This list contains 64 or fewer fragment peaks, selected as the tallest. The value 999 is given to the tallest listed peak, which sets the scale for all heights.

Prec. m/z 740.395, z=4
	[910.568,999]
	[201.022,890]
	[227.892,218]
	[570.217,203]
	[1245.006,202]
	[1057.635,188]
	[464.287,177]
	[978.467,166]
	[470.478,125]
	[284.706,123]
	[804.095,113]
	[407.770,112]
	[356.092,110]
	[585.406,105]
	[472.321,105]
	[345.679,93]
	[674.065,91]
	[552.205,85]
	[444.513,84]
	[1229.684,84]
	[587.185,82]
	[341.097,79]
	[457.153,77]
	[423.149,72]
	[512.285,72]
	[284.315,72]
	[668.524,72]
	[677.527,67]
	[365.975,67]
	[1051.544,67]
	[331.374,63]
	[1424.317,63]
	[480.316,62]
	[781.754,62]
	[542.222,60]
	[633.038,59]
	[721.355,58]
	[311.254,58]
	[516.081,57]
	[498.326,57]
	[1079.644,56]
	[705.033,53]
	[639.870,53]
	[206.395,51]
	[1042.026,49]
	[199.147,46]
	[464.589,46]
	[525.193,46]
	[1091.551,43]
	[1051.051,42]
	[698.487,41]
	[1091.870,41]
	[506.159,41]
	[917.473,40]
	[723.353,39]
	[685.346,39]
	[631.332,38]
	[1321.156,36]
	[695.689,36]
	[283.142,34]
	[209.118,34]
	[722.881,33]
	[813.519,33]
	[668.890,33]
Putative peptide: LAGEATWSFFKQLYSGDFPDILALLR
Conf.: fairly confident
Mods: none
Formula: C141H208N32O38
Calculated monoisotopic mass: 2957.5327 Da
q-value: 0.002
Cleavage: one end was not made by the enzyme
Interpreted peaks: 423.149 = int. YSGD | 472.321 = y4 | 585.406 = y5 | 698.487 = y6 | 813.519 = y7 | 910.568 = y8 | 1057.635 = y9 | 1229.684 = y11

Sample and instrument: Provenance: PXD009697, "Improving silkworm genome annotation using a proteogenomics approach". Species sampled: Bombyx mori. Proteins were subjected to digestion with trypsin. The measurements were made on LTQ Orbitrap.